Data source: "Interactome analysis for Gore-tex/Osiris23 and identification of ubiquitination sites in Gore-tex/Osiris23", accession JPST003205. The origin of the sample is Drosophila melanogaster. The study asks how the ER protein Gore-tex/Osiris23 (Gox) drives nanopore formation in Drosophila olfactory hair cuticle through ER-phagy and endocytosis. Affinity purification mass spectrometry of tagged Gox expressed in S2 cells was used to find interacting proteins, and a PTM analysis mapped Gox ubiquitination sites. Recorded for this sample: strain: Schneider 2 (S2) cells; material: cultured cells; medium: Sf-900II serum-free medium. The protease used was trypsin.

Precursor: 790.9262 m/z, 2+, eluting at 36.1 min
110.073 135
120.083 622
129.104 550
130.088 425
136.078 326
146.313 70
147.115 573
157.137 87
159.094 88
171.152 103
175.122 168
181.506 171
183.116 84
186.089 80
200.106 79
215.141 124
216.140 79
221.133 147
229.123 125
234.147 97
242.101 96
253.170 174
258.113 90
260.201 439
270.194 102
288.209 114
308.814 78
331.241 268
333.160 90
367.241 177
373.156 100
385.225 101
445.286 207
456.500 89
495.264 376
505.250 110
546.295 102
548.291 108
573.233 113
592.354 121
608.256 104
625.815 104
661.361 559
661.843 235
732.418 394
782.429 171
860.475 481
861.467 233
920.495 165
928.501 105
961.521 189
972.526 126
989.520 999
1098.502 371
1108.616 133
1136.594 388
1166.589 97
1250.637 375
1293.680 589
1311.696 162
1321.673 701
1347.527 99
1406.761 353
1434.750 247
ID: LRDYLAQEFNALK (very strong)
Bond coverage: 11 of 12; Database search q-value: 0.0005
Marked peaks: y1 +K 147.115, y2 +L 260.201, y3 +A 331.241, y4 +N 445.286, y5 +F 592.354, y8 +AQE 920.495, b2 +LR 270.194, b3 +D 385.225, b4 +Y 548.291, b6 +LA 732.418, b7 +Q 860.475, b8 +E 989.520, b8(2+) 495.264, b9 +F 1136.594, b10 +N 1250.637, b10(2+) 625.815, b11 +A 1321.673, b12 +L 1434.750, y1-18 129.104, y1-17 130.088, y11-18 1293.680, b2-17 253.170, a8 961.521, a12 1406.761, precursor-17(2+) 782.429, internal NA 186.089, internal AQ 200.106, internal QE 258.113, internal FNA 333.160, immonium F 120.083, immonium Y 136.078